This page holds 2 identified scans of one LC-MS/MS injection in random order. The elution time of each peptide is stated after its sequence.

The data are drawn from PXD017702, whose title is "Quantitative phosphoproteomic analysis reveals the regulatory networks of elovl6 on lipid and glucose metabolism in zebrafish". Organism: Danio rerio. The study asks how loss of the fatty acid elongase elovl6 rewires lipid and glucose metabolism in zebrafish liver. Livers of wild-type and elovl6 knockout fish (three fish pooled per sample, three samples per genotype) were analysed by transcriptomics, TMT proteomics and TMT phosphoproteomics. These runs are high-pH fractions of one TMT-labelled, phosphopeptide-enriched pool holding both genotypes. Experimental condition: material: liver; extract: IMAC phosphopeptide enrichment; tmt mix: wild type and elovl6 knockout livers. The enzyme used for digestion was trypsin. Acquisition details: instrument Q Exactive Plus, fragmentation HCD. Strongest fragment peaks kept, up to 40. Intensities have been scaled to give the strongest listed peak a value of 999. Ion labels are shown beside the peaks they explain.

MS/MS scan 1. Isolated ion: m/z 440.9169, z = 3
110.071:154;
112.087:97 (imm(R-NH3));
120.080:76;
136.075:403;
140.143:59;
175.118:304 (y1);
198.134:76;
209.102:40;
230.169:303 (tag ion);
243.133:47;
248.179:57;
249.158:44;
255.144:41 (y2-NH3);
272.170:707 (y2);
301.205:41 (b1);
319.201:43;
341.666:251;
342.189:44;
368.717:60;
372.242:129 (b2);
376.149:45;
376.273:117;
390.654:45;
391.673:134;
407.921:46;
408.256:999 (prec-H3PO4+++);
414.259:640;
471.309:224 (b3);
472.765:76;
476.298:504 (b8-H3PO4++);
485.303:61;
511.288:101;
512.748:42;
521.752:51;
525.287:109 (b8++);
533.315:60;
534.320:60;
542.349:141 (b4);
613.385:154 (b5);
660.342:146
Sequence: (tmt)-AAVAALRS(ph)PR
Posterior probability: 0.99
RT: 22.5 min

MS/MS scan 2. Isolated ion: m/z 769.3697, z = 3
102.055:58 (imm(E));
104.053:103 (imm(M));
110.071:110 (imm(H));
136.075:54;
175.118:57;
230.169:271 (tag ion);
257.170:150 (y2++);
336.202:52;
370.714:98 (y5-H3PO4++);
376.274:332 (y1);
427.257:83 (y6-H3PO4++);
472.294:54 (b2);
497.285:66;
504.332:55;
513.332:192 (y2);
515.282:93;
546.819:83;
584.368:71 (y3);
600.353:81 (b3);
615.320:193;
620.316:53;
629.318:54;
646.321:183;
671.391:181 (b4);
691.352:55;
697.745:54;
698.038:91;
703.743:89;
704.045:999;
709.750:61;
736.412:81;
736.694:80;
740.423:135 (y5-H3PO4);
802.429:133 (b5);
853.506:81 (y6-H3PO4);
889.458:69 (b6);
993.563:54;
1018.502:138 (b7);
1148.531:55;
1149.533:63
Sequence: (tmt)-LEQAMSEVS(ph)AISS(ph)AHK(tmt)
Posterior probability: 0.90
Lower-ranked matches: (tmt)-LEQAMSEVS(ph)AIS(ph)SAHK(tmt), probability 0.05
RT: 39.9 min